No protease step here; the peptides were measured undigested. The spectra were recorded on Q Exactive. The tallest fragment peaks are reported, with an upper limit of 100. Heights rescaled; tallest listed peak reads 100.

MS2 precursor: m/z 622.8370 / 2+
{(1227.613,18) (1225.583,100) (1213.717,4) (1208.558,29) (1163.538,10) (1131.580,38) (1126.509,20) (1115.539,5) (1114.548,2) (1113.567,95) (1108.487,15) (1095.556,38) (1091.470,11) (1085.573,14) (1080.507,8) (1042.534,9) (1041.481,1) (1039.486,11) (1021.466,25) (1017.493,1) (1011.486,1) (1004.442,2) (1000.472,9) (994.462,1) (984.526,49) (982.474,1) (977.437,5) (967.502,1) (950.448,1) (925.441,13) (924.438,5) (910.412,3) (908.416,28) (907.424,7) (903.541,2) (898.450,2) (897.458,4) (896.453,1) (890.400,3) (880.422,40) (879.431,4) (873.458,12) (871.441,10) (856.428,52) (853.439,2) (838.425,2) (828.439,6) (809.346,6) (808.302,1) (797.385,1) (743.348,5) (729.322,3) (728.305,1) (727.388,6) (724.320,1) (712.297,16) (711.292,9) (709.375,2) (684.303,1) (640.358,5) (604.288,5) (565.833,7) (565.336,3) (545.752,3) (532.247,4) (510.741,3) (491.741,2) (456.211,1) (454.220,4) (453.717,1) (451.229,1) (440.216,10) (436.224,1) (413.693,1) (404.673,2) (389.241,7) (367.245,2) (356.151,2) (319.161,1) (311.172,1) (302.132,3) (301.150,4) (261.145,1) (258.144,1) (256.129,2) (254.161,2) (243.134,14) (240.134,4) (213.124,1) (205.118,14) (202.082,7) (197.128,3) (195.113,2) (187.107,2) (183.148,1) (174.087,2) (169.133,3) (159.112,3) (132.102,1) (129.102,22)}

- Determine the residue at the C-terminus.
  That is leucine or isoleucine (L/I).

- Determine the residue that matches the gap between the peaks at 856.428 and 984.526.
  They sit 128.098 apart, and that matches lysine (K) (residue mass 128.095).

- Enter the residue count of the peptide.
  10 residues in total.

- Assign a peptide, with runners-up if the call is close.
  * IPRSWSEKEL, 99%

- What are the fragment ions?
  132.102 y1 | 261.145 y2 | 389.241 y3 | 1131.580 y9 | 367.245 b3 | 640.358 b5 | 727.388 b6 | 856.428 b7 | 984.526 b8 | 1113.567 b9 | 243.134 y2-18 | 1017.493 y8-17 | 1114.548 y9-17 | 709.375 b6-18 | 838.425 b7-18 | 967.502 b8-17 | 1095.556 b9-18 | 183.148 a2 | 828.439 a7 | 1085.573 a9 | 743.348 internal-PRSWSE

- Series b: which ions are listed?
  b3, b5, b6, b7, b8 and b9.

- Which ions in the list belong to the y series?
  y1, y2, y3 and y9.

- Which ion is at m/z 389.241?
  m/z 389.241: y3, the last 3 residues (KEL), charge 1+.